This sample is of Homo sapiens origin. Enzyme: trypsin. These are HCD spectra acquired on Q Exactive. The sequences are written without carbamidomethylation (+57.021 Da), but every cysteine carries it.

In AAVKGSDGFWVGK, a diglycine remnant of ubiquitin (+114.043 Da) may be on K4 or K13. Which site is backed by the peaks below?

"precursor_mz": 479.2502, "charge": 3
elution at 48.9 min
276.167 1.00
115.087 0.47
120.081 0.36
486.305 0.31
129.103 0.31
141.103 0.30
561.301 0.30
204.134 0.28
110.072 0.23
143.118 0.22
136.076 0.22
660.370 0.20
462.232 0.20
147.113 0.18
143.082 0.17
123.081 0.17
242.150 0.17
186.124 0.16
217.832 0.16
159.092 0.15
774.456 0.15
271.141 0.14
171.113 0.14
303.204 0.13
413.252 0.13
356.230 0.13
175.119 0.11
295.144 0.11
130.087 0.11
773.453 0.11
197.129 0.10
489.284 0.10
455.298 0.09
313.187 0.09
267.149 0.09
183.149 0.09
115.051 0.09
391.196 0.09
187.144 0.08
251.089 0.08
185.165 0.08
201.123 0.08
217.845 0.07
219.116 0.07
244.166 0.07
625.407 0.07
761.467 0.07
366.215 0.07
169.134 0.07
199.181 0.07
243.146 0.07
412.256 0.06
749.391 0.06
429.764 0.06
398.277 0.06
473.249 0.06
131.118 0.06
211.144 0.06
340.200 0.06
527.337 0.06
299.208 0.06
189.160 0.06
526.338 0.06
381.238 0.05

With the modification on K4 there is a fit to y1 at 147.113, y2 at 204.134 and y3 at 303.204; with it on K13 there is not. Result: site K4, AAVK(gg)GSDGFWVGK.

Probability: 0.99
Fragment matches: [(115.09, "a2"), (120.08, "imm F"), (129.10, "y1-H2O"), (130.09, "y1-NH3"), (143.08, "b2"), (147.11, "y1"), (159.09, "imm W"), (186.12, "y2-H2O"), (204.13, "y2"), (242.15, "b3"), (303.20, "y3"), (413.25, "internal-AVK(gg)"), (473.25, "prec-H2O+++"), (489.28, "y4")]